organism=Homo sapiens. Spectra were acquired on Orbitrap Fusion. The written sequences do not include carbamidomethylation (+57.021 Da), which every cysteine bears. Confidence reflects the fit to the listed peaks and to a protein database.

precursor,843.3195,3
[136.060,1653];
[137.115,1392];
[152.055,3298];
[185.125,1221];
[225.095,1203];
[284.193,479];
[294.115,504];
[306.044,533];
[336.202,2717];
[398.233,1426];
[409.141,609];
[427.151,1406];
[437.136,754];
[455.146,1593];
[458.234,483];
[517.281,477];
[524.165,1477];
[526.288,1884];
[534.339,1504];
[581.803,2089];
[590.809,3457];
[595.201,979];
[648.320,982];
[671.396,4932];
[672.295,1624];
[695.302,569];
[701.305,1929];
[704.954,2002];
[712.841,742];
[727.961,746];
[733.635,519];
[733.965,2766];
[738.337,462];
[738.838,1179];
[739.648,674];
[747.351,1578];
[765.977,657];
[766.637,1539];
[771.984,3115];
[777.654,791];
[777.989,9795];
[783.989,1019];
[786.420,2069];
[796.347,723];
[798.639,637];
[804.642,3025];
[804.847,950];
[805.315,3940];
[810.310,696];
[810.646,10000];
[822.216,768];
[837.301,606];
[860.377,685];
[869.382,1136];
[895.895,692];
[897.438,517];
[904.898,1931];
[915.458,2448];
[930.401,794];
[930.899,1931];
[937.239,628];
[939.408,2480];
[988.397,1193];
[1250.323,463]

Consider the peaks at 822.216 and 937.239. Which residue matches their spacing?
The two peaks differ by 115.023; this matches aspartate (D), residue mass 115.027.

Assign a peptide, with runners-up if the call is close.
DDSHS(ph)AEDS(ph)EDEK(+8)EDHK(+8)NVR(+10), probability 95%

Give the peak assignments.
* 185.13 = y1+
* 284.19 = y2+
* 398.23 = y3+
* 534.34 = y4+
* 671.40 = y5+
* 336.20 = y5++
* 786.42 = y6+
* 915.46 = y7+
* 458.23 = y7++
* 526.29 = y8++
* 590.81 = y9++
* 648.32 = y10++
* 712.84 = y11++
* 796.35 = y12++
* 455.15 = b4+
* 822.22 = b7+
* 937.24 = b8+
* 517.28 = y8-H2O++
* 581.80 = y9-H2O++
* 747.35 = y12-H3PO4++
* 869.38 = y14-H3PO4++
* 904.90 = y15-H3PO4++
* 988.40 = y16-H3PO4++
* 437.14 = b4-H2O+
* 524.17 = b5-H3PO4+
* 595.20 = b6-H3PO4+
* 1250.32 = b11-H3PO4+
* 427.15 = a4+
* 810.65 = prec-H3PO4+++
* 837.30 = prec-H2O+++
* 225.10 = int. SH